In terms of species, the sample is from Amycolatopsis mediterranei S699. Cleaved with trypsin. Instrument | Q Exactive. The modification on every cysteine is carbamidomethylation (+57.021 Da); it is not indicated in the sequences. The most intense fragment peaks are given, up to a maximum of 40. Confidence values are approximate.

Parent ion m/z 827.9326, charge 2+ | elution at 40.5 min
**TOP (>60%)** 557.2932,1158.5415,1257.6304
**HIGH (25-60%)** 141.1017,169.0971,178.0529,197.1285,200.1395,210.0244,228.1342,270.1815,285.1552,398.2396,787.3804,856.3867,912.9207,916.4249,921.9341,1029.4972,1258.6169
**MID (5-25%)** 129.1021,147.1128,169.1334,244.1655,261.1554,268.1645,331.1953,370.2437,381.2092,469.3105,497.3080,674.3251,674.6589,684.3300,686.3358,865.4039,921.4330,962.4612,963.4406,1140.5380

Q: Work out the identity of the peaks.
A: 1158.5415 = y10+, 557.2932 = y5+, 1257.6304 = y11+, 916.4249 = y8+, 787.3804 = y7+, 398.2396 = b4+, 228.1342 = VQ internal, 285.1552 = GVQ internal, 270.1815 = b3+, 200.1395 = VQ-CO internal, 129.1021 = y1-H2O+, 244.1655 = y2+, 1140.5380 = y10-H2O+, 469.3105 = a5+, 331.1953 = y3+, 147.1128 = y1+, 370.2437 = a4+, 497.3080 = b5+, 686.3358 = y6+, 381.2092 = b4-NH3+

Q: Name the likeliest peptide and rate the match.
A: LGVQVELETEPESPK
Estimated confidence: very high
Other candidates: n/a